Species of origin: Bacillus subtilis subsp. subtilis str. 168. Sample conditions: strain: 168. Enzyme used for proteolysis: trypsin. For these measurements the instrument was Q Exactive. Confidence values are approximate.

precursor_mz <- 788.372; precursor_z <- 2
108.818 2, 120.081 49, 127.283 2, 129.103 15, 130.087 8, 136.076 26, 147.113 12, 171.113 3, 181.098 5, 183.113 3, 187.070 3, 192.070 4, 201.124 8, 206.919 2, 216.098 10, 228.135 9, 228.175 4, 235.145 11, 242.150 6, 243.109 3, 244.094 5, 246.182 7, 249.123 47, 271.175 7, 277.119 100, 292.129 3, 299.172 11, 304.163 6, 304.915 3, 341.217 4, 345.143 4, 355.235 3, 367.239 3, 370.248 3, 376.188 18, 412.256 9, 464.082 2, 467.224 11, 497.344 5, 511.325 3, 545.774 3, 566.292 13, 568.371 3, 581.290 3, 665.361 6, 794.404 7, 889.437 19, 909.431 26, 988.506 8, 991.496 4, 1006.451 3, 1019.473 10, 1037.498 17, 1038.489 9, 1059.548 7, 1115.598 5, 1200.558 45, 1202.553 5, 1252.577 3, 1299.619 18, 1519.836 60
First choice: FEVYQDEVVYER [almost certain]
Modified residues: none
Elemental formula: C72H102N16O24
Monoisotopic mass: 1574.7253 Da
Intensity explained: 58%
Backbone bonds with an ion: 9 of 11
From protein: CTP synthase (pyrG, P13242)
Termini: one end was not made by the enzyme
Stretches of unproven order: F1-E2, E11-R12
Ion assignments:
b2	277.119
immonium F	120.081
a2	249.123
y9	1200.558
y7	909.431
immonium Y	136.076
b3	376.188
y10	1299.619
y8	1037.498
y4	566.292
y3	467.224
y8-H2O	1019.473
internal QD-CO	216.098
y6	794.404
y5	665.361
y2	304.163
internal QD	244.094
internal YQ	292.129